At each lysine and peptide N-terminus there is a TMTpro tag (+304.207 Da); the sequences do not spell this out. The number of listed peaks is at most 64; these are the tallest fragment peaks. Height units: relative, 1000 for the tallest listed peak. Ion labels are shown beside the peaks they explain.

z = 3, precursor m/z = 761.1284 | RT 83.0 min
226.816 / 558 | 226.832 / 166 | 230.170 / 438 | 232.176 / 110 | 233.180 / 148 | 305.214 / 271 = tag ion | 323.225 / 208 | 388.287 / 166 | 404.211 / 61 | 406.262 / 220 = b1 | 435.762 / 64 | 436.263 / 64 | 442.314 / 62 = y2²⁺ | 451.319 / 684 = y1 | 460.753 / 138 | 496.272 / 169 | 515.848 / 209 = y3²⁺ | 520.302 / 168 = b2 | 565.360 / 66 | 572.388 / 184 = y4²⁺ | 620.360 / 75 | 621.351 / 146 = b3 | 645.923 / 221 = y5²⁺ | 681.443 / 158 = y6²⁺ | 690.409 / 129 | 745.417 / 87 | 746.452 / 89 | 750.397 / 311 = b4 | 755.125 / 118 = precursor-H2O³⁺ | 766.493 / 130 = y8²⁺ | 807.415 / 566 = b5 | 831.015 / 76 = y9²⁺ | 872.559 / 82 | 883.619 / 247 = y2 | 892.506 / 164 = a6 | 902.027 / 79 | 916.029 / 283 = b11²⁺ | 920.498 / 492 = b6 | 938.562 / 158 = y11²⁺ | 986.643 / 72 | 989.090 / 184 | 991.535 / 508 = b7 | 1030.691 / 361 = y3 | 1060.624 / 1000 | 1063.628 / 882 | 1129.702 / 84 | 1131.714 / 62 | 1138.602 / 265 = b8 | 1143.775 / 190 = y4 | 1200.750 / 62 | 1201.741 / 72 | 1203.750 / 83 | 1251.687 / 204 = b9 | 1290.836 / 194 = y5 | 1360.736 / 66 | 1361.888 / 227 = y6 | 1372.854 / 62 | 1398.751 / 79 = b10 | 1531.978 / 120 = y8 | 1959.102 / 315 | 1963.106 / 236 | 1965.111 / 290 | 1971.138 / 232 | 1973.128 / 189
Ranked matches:
- TNTEGIAFLFKK | near certain, 99%
Modified residues: only the fixed ones; Precursor mass error: -1.3 ppm; Backbone bonds with an ion: 11 of 11; Protein match: Dihydrolipoyl dehydrogenase (lpdA, Q6MJP0); Organism: Bdellovibrio bacteriovorus; Measured neutral mass: 2280.363 Da

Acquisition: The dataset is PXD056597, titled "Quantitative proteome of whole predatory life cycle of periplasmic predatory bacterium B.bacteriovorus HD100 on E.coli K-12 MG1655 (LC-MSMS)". Sampled organism(s): Bdellovibrio bacteriovorus HD100. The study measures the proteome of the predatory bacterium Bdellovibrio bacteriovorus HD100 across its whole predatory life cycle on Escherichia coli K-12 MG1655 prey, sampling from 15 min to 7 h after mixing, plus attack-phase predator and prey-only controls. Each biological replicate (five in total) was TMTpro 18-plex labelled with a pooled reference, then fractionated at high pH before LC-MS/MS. The sample: strain: HD100 and K-12 MG1655; material: cell pellet; genotype: wild type; medium: Ca/HEPES buffer. Protein cleavage by trypsin. Spectra from Orbitrap Fusion Lumos.